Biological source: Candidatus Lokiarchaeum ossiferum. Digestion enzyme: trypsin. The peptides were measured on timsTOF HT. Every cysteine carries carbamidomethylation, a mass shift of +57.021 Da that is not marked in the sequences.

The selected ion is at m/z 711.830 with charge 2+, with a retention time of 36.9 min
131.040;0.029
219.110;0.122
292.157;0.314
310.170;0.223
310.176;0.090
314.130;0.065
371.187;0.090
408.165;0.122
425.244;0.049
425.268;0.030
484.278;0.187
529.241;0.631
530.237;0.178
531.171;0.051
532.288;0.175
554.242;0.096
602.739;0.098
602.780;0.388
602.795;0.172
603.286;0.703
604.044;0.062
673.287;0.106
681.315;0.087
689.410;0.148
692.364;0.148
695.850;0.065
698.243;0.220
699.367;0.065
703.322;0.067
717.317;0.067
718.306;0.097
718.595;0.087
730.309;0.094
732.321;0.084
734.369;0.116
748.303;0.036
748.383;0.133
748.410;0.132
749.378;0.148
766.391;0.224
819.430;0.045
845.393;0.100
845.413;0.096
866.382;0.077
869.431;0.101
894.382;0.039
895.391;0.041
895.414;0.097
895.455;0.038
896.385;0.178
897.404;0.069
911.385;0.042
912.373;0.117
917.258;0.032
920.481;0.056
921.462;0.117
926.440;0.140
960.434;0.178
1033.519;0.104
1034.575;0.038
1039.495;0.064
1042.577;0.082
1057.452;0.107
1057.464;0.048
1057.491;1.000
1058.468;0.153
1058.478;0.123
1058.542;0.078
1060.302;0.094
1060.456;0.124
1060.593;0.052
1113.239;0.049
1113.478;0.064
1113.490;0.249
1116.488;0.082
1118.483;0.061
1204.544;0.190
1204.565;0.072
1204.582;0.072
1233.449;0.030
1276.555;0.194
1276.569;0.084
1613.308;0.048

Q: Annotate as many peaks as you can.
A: 1057.491 = y8, 529.241 = y8(2+), 602.780 = y9(2+), 1113.490 = b9, 1276.555 = b10, 1204.544 = y9, 960.434 = y7, 219.110 = b2, 869.431 = b7, 554.242 = y4, 845.413 = y6, 310.176 = y2, 703.322 = prec-NH3(2+), 717.317 = y5

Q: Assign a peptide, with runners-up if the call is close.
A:
1. AFFPDKYEDYK: 99%

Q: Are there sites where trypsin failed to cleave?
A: 1, on the C-terminal side of K6.

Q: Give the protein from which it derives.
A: Enolase (eno, A0ABY6HQ76), residues 423 to 433.

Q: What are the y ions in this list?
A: y2, y4, y5, y6, y7, y8 and y9.

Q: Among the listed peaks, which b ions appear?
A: b2, b7, b9 and b10.